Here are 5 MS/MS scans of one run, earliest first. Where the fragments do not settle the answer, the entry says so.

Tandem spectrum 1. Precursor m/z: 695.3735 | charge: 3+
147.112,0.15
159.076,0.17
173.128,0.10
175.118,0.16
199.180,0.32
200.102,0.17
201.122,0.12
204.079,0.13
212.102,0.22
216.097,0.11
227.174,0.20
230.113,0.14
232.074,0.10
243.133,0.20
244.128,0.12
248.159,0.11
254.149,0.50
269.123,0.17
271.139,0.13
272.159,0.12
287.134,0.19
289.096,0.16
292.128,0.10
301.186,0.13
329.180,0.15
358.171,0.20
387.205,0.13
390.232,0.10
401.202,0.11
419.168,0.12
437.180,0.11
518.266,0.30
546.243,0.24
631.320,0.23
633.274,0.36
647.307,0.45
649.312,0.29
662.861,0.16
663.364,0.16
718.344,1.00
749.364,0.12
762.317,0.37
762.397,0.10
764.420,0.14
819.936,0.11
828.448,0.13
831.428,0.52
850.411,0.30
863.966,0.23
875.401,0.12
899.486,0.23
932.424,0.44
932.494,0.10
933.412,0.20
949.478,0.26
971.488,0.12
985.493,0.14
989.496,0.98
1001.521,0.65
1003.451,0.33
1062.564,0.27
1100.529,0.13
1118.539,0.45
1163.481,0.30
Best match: ASQAAQAVLDKPAAIGSDAATK
Assignment confidence: near certain, 99%
Chemical formula: C88H150N26O32 | Theoretical neutral mass: 2083.0909 Da | Share of listed intensity explained: 24% | Source protein: Very long-chain specific acyl-CoA dehydrogenase, mitochondrial (ACADVL, A0A671WET0) | Organism: Sparus aurata | Measured neutral mass: 2083.099 Da
Fragment ions:
147.112,0.15 <y1>
159.076,0.17 <b2>
173.128,0.10 <?>
175.118,0.16 <?>
199.180,0.32 <?>
200.102,0.17 <?>
201.122,0.12 <?>
204.079,0.13 <?>
212.102,0.22 <?>
216.097,0.11 <?>
227.174,0.20 <?>
230.113,0.14 <?>
232.074,0.10 <?>
243.133,0.20 <?>
244.128,0.12 <y5-H2O²⁺>
248.159,0.11 <y2>
254.149,0.50 <?>
269.123,0.17 <b3-H2O>
271.139,0.13 <QAA internal>
272.159,0.12 <?>
287.134,0.19 <b3>
289.096,0.16 <?>
292.128,0.10 <?>
301.186,0.13 <y3-H2O>
329.180,0.15 <AIGS internal>
358.171,0.20 <b4>
387.205,0.13 <?>
390.232,0.10 <y4>
401.202,0.11 <?>
419.168,0.12 <?>
437.180,0.11 <?>
518.266,0.30 <?>
546.243,0.24 <?>
631.320,0.23 <?>
633.274,0.36 <?>
647.307,0.45 <?>
649.312,0.29 <y7>
662.861,0.16 <?>
663.364,0.16 <?>
718.344,1.00 <?>
749.364,0.12 <?>
762.317,0.37 <?>
762.397,0.10 <y8>
764.420,0.14 <y16²⁺>
819.936,0.11 <y17-NH3²⁺>
828.448,0.13 <y17²⁺>
831.428,0.52 <?>
850.411,0.30 <?>
863.966,0.23 <y18²⁺>
875.401,0.12 <?>
899.486,0.23 <y19²⁺>
932.424,0.44 <?>
932.494,0.10 <?>
933.412,0.20 <?>
949.478,0.26 <?>
971.488,0.12 <?>
985.493,0.14 <?>
989.496,0.98 <?>
1001.521,0.65 <y11>
1003.451,0.33 <?>
1062.564,0.27 <?>
1100.529,0.13 <?>
1118.539,0.45 <?>
1163.481,0.30 <?>

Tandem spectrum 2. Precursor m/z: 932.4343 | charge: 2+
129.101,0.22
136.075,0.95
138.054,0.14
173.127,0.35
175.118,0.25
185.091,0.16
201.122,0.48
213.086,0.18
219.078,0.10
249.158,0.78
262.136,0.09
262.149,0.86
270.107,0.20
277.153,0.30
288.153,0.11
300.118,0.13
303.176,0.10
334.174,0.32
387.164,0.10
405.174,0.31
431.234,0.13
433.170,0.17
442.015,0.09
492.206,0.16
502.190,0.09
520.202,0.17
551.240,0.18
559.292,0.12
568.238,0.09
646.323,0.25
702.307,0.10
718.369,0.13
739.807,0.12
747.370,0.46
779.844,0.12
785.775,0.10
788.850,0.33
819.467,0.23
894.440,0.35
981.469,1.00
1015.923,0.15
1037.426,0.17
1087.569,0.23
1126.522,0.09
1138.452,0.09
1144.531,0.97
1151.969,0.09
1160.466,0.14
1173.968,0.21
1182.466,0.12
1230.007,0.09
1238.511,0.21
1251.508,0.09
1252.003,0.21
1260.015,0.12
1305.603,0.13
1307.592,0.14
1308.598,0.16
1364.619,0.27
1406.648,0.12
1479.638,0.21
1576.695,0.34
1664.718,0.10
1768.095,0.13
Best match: SLSPDGYYSFTSQQQR
Assignment confidence: near certain, 99%
Chemical formula: C81H118N22O29 | Theoretical neutral mass: 1862.8435 Da | Share of listed intensity explained: 54% | Source protein: 26S proteasome non-ATPase regulatory subunit 8 (PSMD8, A0A671XM59) | Organism: Sparus aurata | Measured neutral mass: 1862.854 Da
Fragment ions:
129.101,0.22 <?>
136.075,0.95 <imm. Y>
138.054,0.14 <?>
173.127,0.35 <a2>
175.118,0.25 <y1>
185.091,0.16 <SP internal>
201.122,0.48 <b2>
213.086,0.18 <PD internal>
219.078,0.10 <?>
249.158,0.78 <?>
262.136,0.09 <?>
262.149,0.86 <?>
270.107,0.20 <PDG internal>
277.153,0.30 <?>
288.153,0.11 <b3>
300.118,0.13 <SPD internal>
303.176,0.10 <y2>
334.174,0.32 <?>
387.164,0.10 <?>
405.174,0.31 <?>
431.234,0.13 <y3>
433.170,0.17 <PDGY internal>
442.015,0.09 <?>
492.206,0.16 <?>
502.190,0.09 <?>
520.202,0.17 <?>
551.240,0.18 <?>
559.292,0.12 <y4>
568.238,0.09 <?>
646.323,0.25 <y5>
702.307,0.10 <b7-H2O>
718.369,0.13 <?>
739.807,0.12 <?>
747.370,0.46 <y6>
779.844,0.12 <y13-H2O²⁺>
785.775,0.10 <?>
788.850,0.33 <y13²⁺>
819.467,0.23 <?>
894.440,0.35 <y7>
981.469,1.00 <y8>
1015.923,0.15 <?>
1037.426,0.17 <?>
1087.569,0.23 <?>
1126.522,0.09 <y9-H2O>
1138.452,0.09 <?>
1144.531,0.97 <y9>
1151.969,0.09 <?>
1160.466,0.14 <?>
1173.968,0.21 <?>
1182.466,0.12 <?>
1230.007,0.09 <?>
1238.511,0.21 <?>
1251.508,0.09 <?>
1252.003,0.21 <?>
1260.015,0.12 <?>
1305.603,0.13 <?>
1307.592,0.14 <y10>
1308.598,0.16 <y10 M+1>
1364.619,0.27 <y11>
1406.648,0.12 <?>
1479.638,0.21 <y12>
1576.695,0.34 <y13>
1664.718,0.10 <?>
1768.095,0.13 <?>

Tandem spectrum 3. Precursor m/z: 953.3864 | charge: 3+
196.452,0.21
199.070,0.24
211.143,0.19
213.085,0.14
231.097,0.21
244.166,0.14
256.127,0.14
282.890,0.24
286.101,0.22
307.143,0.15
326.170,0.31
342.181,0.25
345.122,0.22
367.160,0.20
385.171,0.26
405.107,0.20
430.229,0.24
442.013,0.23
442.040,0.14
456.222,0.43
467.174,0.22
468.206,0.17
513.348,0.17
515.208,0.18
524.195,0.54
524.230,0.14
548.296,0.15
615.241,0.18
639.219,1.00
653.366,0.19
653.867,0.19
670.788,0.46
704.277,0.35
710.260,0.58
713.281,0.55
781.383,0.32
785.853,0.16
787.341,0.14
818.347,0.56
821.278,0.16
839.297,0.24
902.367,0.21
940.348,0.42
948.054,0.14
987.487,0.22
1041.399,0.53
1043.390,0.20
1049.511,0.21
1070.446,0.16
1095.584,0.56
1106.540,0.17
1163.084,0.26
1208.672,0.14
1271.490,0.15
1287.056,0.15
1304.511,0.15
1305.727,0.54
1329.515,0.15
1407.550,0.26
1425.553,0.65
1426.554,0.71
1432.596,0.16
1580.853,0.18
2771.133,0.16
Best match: YNNYGC(+57.02)YC(+57.02)GLGGAGTPVDEVDQC(+57.02)C(+57.02)K selected as M+1
Assignment confidence: toss-up, 55%
Measured neutral mass: 2857.137 Da (M+1 peak)
Fragment ions:
196.452,0.21 <?>
199.070,0.24 <?>
211.143,0.19 <?>
213.085,0.14 <?>
231.097,0.21 <?>
244.166,0.14 <?>
256.127,0.14 <?>
282.890,0.24 <?>
286.101,0.22 <?>
307.143,0.15 <y2>
326.170,0.31 <?>
342.181,0.25 <?>
345.122,0.22 <?>
367.160,0.20 <?>
385.171,0.26 <?>
405.107,0.20 <?>
430.229,0.24 <?>
442.013,0.23 <?>
442.040,0.14 <?>
456.222,0.43 <?>
467.174,0.22 <y3>
468.206,0.17 <?>
513.348,0.17 <?>
515.208,0.18 <?>
524.195,0.54 <?>
524.230,0.14 <?>
548.296,0.15 <?>
615.241,0.18 <?>
639.219,1.00 <?>
653.366,0.19 <?>
653.867,0.19 <?>
670.788,0.46 <?>
704.277,0.35 <?>
710.260,0.58 <y5>
713.281,0.55 <?>
781.383,0.32 <?>
785.853,0.16 <?>
787.341,0.14 <?>
818.347,0.56 <?>
821.278,0.16 <?>
839.297,0.24 <?>
902.367,0.21 <?>
940.348,0.42 <?>
948.054,0.14 <?>
987.487,0.22 <?>
1041.399,0.53 <?>
1043.390,0.20 <?>
1049.511,0.21 <?>
1070.446,0.16 <?>
1095.584,0.56 <?>
1106.540,0.17 <?>
1163.084,0.26 <?>
1208.672,0.14 <?>
1271.490,0.15 <?>
1287.056,0.15 <?>
1304.511,0.15 <?>
1305.727,0.54 <?>
1329.515,0.15 <?>
1407.550,0.26 <?>
1425.553,0.65 <?>
1426.554,0.71 <?>
1432.596,0.16 <?>
1580.853,0.18 <?>
2771.133,0.16 <?>

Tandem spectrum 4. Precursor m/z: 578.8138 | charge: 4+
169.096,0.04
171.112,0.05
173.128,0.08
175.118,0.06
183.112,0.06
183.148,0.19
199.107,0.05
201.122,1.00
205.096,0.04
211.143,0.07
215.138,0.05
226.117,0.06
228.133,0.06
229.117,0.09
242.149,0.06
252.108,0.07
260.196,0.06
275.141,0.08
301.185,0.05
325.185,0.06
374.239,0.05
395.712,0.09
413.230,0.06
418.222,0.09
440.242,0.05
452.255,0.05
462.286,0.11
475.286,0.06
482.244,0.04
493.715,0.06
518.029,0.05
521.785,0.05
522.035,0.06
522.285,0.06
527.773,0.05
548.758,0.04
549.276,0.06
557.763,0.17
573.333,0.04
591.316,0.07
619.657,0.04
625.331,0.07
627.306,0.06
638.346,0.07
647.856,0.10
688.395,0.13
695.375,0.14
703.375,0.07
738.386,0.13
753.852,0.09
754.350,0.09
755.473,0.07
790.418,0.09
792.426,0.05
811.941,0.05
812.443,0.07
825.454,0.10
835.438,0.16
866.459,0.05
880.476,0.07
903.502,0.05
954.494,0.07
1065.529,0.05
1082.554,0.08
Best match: DIPINHSLQLVQEHSVQNLK
Assignment confidence: near certain, 99%
Chemical formula: C101H166N30O32 | Theoretical neutral mass: 2311.2284 Da | Share of listed intensity explained: 56% | Measured neutral mass: 2311.226 Da
Fragment ions:
169.096,0.04 <?>
171.112,0.05 <?>
173.128,0.08 <?>
175.118,0.06 <?>
183.112,0.06 <?>
183.148,0.19 <IP-CO internal>
199.107,0.05 <?>
201.122,1.00 <a2>
205.096,0.04 <?>
211.143,0.07 <IP internal>
215.138,0.05 <?>
226.117,0.06 <?>
228.133,0.06 <IN internal>
229.117,0.09 <b2>
242.149,0.06 <LQ internal>
252.108,0.07 <NH internal>
260.196,0.06 <y2>
275.141,0.08 <?>
301.185,0.05 <y5²⁺>
325.185,0.06 <PIN internal>
374.239,0.05 <y3>
395.712,0.09 <?>
413.230,0.06 <y7²⁺>
418.222,0.09 <?>
440.242,0.05 <?>
452.255,0.05 <?>
462.286,0.11 <?>
475.286,0.06 <?>
482.244,0.04 <?>
493.715,0.06 <?>
518.029,0.05 <?>
521.785,0.05 <y18⁴⁺>
522.035,0.06 <y18⁴⁺ M+1>
522.285,0.06 <y18⁴⁺ M+2>
527.773,0.05 <?>
548.758,0.04 <?>
549.276,0.06 <PINHS internal>
557.763,0.17 <?>
573.333,0.04 <?>
591.316,0.07 <y10²⁺>
619.657,0.04 <?>
625.331,0.07 <y16³⁺>
627.306,0.06 <?>
638.346,0.07 <?>
647.856,0.10 <y11²⁺>
688.395,0.13 <y6>
695.375,0.14 <y18³⁺>
703.375,0.07 <y12-NH3²⁺>
738.386,0.13 <?>
753.852,0.09 <?>
754.350,0.09 <?>
755.473,0.07 <?>
790.418,0.09 <?>
792.426,0.05 <?>
811.941,0.05 <y14²⁺>
812.443,0.07 <y14²⁺ M+1>
825.454,0.10 <y7>
835.438,0.16 <?>
866.459,0.05 <?>
880.476,0.07 <y15²⁺>
903.502,0.05 <?>
954.494,0.07 <y8>
1065.529,0.05 <y9-NH3>
1082.554,0.08 <y9>

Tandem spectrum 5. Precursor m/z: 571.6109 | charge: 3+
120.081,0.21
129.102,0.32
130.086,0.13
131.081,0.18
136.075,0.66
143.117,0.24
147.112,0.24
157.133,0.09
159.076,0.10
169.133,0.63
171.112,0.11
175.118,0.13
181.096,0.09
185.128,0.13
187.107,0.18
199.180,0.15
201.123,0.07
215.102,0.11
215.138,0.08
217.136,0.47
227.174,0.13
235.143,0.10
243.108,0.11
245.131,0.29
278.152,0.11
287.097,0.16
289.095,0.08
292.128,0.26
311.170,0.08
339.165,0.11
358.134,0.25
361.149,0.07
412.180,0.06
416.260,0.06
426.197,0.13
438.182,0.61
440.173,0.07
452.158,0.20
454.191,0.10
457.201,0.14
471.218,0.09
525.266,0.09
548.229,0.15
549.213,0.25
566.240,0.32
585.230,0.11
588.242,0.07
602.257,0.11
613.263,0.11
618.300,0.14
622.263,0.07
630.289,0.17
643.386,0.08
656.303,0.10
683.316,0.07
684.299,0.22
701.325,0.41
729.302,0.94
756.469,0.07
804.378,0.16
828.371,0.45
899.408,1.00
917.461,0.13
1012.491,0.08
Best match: LMVDGNAIAVYQC(+57.02)MK
Assignment confidence: near certain, 99%
Chemical formula: C73H121N19O22S3 | Theoretical neutral mass: 1711.8096 Da | Share of listed intensity explained: 70% | Source protein: Glyceraldehyde-3-phosphate dehydrogenase (GAPDHS, A0A671WFH9) | Organism: Sparus aurata | Measured neutral mass: 1711.811 Da
Fragment ions:
120.081,0.21 <?>
129.102,0.32 <y1-H2O>
130.086,0.13 <y1-NH3>
131.081,0.18 <?>
136.075,0.66 <imm. Y>
143.117,0.24 <AV-CO internal>
147.112,0.24 <y1>
157.133,0.09 <AI-CO internal>
159.076,0.10 <?>
169.133,0.63 <?>
171.112,0.11 <AV internal>
175.118,0.13 <?>
181.096,0.09 <?>
185.128,0.13 <AI internal>
187.107,0.18 <VD-CO internal>
199.180,0.15 <?>
201.123,0.07 <?>
215.102,0.11 <VD internal>
215.138,0.08 <?>
217.136,0.47 <a2>
227.174,0.13 <?>
235.143,0.10 <?>
243.108,0.11 <GNA internal>
245.131,0.29 <b2>
278.152,0.11 <y2>
287.097,0.16 <DGN internal>
289.095,0.08 <QC(+57.02) internal>
292.128,0.26 <YQ internal>
311.170,0.08 <?>
339.165,0.11 <?>
358.134,0.25 <DGNA internal>
361.149,0.07 <?>
412.180,0.06 <?>
416.260,0.06 <?>
426.197,0.13 <?>
438.182,0.61 <y3>
440.173,0.07 <?>
452.158,0.20 <YQC(+57.02) internal>
454.191,0.10 <?>
457.201,0.14 <?>
471.218,0.09 <?>
525.266,0.09 <?>
548.229,0.15 <y4-H2O>
549.213,0.25 <y4-NH3>
566.240,0.32 <y4>
585.230,0.11 <?>
588.242,0.07 <?>
602.257,0.11 <?>
613.263,0.11 <b6-NH3>
618.300,0.14 <?>
622.263,0.07 <?>
630.289,0.17 <b6>
643.386,0.08 <?>
656.303,0.10 <?>
683.316,0.07 <b7-H2O>
684.299,0.22 <b7-NH3>
701.325,0.41 <b7>
729.302,0.94 <y5>
756.469,0.07 <?>
804.378,0.16 <?>
828.371,0.45 <y6>
899.408,1.00 <y7>
917.461,0.13 <?>
1012.491,0.08 <y8>

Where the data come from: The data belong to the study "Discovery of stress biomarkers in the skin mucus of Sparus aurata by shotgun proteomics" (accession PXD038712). The sample was prepared from Sparus aurata. enzyme=trypsin. Mass spectrometer used: Q Exactive.